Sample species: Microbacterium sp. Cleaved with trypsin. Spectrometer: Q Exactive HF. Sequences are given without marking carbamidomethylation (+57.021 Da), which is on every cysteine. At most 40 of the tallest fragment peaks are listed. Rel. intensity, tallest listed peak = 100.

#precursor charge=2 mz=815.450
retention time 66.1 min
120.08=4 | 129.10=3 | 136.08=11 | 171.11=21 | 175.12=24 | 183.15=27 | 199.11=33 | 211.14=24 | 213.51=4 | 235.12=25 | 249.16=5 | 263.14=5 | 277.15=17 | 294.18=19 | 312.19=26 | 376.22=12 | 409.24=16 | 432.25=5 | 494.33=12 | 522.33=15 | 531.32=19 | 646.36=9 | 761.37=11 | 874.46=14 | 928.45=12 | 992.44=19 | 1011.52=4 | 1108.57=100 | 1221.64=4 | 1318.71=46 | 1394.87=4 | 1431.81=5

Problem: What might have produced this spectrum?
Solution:
#1 TPLPIPHLDDTAAIR, 99%

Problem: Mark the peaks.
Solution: 1108.57: y(10); 1318.71: y(12); 199.11: b(2); 183.15: int(PL-CO); 312.19: b(3); 235.12: int(PH); 211.14: int(PL); 175.12: y(1); 171.11: a(2); 531.32: y(5); 294.18: b(3)-H2O; 409.24: b(4); 522.33: b(5); 874.46: y(8); 494.33: a(5); 761.37: y(7); 646.36: y(6); 1431.81: y(13); 1221.64: y(11); 1011.52: y(9)

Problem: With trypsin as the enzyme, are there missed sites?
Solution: Count: 0.

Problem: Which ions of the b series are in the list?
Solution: b2, b3, b4 and b5.

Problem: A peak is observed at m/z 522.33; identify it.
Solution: The signal at m/z 522.33 is annotated b(5): the first 5 residues (TPLPI), charge 1+.